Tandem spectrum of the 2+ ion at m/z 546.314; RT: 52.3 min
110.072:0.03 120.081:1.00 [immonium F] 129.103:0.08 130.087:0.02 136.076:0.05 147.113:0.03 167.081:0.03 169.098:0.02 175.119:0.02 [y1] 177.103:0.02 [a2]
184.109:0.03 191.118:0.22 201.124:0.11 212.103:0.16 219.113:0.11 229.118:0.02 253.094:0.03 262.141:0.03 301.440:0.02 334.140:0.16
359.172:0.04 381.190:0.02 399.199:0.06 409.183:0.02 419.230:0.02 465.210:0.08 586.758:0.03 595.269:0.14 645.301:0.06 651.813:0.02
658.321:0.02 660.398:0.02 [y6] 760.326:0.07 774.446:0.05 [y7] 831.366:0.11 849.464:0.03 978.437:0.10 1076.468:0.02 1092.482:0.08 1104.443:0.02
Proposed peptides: {"GFINTAVLTR": "about even"}

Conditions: The sample analysed here came from Danio rerio. Label-free proteomics of the zebrafish gastrointestinal tract to identify proteins underlying sexual dimorphism in digestion, absorption and drug metabolism. Sample details: material: gastrointestinal tract. Digestion enzyme: trypsin. Spectra from Q Exactive HF, fragmentation method HCD.